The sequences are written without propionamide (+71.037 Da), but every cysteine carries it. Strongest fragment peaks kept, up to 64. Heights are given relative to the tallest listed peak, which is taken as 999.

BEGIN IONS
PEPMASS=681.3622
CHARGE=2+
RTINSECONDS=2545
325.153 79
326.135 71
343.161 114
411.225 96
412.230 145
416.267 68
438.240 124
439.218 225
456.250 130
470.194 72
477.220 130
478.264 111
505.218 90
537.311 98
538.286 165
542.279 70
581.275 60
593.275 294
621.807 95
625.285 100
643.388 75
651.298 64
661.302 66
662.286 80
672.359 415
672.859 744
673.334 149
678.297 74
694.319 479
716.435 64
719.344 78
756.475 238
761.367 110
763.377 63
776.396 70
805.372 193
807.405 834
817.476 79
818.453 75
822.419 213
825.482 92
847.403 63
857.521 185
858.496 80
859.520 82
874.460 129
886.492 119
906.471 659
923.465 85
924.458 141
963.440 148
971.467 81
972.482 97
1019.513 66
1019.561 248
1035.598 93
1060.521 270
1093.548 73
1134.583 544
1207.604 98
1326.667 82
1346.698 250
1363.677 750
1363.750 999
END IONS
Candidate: QVDIVITCTGNK
Posterior probability: 99%
Mods: only the fixed ones
Calculated mass: 1360.7021 Da
Error: +5.7 ppm
Share of listed intensity explained: 38%
Backbone bonds with an ion: 6 of 11
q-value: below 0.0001
Protein: Adenosylhomocysteinase 3 (AHCYL2, Q96HN2)
Protein positions: 447-458
Taxon: Homo sapiens
Neutral mass: 1360.710 Da
Residues the ladder does not order: Q1-V2, C8-K12
Assigned peaks:
807.41	y7
906.47	y8
1134.58	y10
694.32	y6
672.36	parent-H2O++
593.28	y5
1019.56	y9
439.22	b4-NH3
538.29	b5-NH3
456.25	b4
438.24	b4-H2O
343.16	b3
537.31	b5-H2O
325.15	b3-H2O
326.14	b3-NH3

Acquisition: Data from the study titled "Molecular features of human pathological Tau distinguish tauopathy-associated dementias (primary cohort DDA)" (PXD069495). Species of origin: Homo sapiens. Experimental condition: material: cerebral cortex; clinical group: Alzheimer disease; extract: sarkosyl-insoluble fraction. The proteins underwent trypsin digestion. The spectra were recorded on timsTOF Pro.